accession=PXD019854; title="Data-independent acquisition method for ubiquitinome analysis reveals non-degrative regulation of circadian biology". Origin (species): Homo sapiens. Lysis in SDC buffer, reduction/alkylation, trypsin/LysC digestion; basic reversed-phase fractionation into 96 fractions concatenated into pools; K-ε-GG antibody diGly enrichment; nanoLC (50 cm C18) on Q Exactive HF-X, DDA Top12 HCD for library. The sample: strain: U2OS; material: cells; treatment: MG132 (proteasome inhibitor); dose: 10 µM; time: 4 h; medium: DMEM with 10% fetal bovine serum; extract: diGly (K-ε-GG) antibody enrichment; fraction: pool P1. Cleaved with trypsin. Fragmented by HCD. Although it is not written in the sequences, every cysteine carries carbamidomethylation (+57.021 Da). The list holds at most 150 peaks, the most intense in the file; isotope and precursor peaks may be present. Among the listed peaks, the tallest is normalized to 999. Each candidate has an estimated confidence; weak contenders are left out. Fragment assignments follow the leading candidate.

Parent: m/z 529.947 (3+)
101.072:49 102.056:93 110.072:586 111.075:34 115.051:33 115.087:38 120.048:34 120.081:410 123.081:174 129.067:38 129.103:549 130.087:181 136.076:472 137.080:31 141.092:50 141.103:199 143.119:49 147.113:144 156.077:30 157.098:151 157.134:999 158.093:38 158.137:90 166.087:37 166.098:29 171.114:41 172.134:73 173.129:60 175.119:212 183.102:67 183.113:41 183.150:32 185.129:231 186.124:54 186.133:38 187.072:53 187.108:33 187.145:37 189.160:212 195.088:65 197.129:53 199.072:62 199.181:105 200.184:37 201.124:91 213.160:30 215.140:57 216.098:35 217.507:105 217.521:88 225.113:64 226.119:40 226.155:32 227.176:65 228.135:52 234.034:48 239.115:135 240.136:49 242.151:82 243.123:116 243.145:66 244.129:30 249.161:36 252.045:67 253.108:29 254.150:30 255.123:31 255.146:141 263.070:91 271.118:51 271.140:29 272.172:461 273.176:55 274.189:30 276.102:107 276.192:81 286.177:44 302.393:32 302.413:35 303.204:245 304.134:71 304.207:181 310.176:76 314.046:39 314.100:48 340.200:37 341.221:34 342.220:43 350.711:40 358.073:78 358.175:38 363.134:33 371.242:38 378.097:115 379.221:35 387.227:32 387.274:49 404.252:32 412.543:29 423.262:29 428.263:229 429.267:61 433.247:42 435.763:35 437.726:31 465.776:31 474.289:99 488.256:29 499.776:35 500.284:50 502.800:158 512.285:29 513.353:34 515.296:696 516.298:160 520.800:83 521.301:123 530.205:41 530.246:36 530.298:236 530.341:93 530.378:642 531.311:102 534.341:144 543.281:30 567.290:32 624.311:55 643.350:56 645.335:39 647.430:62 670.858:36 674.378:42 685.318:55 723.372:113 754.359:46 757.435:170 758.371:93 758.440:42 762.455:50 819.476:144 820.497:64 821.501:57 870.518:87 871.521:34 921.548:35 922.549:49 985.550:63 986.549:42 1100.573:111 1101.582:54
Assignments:
m/z 157.134: a2
m/z 158.093: y1-NH3
m/z 158.137: a2 iso1
m/z 175.119: y1
m/z 185.129: b2
m/z 186.124: y3++
m/z 186.133: b2 iso1
m/z 226.119: int(SGV-H2O)
m/z 242.151: b3
m/z 244.129: int(SGV)
m/z 254.150: int(GVP)
m/z 255.146: y2-NH3
m/z 272.172: y2
m/z 273.176: y2 iso1
m/z 304.134: int(GVM(ox))
m/z 341.221: b4
m/z 371.242: y3
m/z 378.097: int(M(ox)DD)
m/z 379.221: y6++
m/z 428.263: y4
m/z 429.267: y4 iso1
m/z 435.763: y7++
m/z 488.256: b5
m/z 500.284: int(LK(gg)SG)
m/z 515.296: y5
m/z 516.298: y5 iso1
m/z 624.311: y10++
m/z 757.435: y6
m/z 758.440: y6 iso1
m/z 870.518: y7
m/z 871.521: y7 iso1
m/z 985.550: y8
m/z 986.549: y8 iso1
m/z 1100.573: y9
m/z 1101.582: y9 iso1
Top hit: ALGVM(ox)DDLK(gg)SGVPR [90%]
Monoisotopic mass: 1586.8086 Da
Matched intensity: 32%
Backbone bonds with an ion: 12 of 13
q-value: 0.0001
Protein match: Alpha-1,3-mannosyl-glycoprotein 2-beta-N-acetylglucosaminyltransferase (MGAT1, P26572)
Location: 400-413
Measured neutral mass: 1586.819 Da
Order not shown by the fragments: A1-L2